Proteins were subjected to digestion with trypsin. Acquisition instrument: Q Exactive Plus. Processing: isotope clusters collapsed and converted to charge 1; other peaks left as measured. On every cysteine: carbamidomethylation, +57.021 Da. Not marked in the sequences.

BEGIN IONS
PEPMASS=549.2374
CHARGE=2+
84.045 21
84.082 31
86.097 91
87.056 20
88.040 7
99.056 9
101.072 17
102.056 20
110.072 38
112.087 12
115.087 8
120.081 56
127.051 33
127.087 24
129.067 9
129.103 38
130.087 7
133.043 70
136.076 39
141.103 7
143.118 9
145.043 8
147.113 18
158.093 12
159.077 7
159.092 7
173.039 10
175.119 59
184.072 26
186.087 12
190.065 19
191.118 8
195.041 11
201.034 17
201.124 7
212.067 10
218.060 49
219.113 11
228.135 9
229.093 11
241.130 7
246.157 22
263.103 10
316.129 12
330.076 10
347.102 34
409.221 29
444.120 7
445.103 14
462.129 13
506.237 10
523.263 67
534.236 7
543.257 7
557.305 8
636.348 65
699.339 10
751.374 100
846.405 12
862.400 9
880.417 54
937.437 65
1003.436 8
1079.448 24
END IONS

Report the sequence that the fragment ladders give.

Given a precursor m/z of 549.2374 and a charge of 2+, the neutral mass equals 1096.460 Da.

y ladder (C-terminus first), start = water + proton (19.018):
y1 175.119: +156.101 = R
y2 246.157: +71.038 = A
y3 409.221: +163.064 = Y
y4 523.263: +114.042 = N
y5 636.348: +113.085 = L/I
y6 751.374: +115.026 = D
y7 880.417: +129.043 = E
y8 937.437: +57.020 = G
Step from the final y ion to the whole peptide (MH+): 160.03 = C(+57.02)

Take a proton (1.007) as the start and read the b series from the N-terminus:
b2 218.060: +217.053 = a gap consistent with C(+57.02) + G
b3 347.102: +129.042 = E
b4 462.129: +115.027 = D

Assigned peptide CGEDLNYAR, theoretical mass 1096.461 Da. Note that the steps do not separate L from I.

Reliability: 99%
Matched peaks: E-H2O immonium (84.045), L/I immonium (86.097), N immonium (87.056), D immonium (88.040), E immonium (102.056), R-NH3 immonium (112.087), a1 (133.043), Y immonium (136.076), y1-NH3 (158.093), y1 (175.119), a2 (190.065), b2 (218.060), int. LN (228.135), y2 (246.157), b3 (347.102), y3 (409.221), b4-H2O (444.120), b4 (462.129), y4-NH3 (506.237), y4 (523.263), y5 (636.348), y6 (751.374), y7-H2O (862.400), y7 (880.417), y8 (937.437)